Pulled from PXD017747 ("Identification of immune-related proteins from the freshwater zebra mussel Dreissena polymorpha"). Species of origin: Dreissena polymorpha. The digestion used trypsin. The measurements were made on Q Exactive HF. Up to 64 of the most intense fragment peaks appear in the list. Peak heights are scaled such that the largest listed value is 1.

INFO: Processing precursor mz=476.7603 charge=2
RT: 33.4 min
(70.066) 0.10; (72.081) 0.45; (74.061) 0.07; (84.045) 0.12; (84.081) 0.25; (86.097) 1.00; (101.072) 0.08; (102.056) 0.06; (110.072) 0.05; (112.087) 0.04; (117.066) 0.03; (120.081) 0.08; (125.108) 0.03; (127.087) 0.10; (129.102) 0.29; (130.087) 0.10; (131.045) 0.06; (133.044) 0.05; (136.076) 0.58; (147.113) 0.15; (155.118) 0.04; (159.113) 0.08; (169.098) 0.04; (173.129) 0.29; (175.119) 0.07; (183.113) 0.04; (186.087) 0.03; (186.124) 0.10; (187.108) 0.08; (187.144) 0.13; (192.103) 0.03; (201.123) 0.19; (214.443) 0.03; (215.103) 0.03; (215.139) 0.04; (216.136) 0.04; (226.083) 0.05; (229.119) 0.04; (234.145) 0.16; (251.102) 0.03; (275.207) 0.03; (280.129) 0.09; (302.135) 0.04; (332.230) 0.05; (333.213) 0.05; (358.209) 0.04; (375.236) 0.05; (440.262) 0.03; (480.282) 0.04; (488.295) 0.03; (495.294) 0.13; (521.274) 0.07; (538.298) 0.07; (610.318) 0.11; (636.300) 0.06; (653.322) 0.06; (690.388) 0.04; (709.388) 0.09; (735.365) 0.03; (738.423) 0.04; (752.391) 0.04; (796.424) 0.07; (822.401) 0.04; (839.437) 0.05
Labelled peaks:
y1	147.113
y3	375.236
y4	538.298
y5	653.322
y6	752.391
y7	839.437
b2	201.123
y1-H2O	129.102
y1-NH3	130.087
y3-NH3	358.209
y4-NH3	521.274
y5-NH3	636.300
y6-NH3	735.365
y7-NH3	822.401
b2-H2O	183.113
a2	173.129
SV-CO internal	159.113
SV-H2O internal	169.098
SV internal	187.108
VD internal	215.103
SVD internal	302.135
immonium V	72.081
immonium K-NH3	84.081
immonium L/I	86.097
immonium Y	136.076
Suggested sequence: LSVDYGK(carb)K - 0.75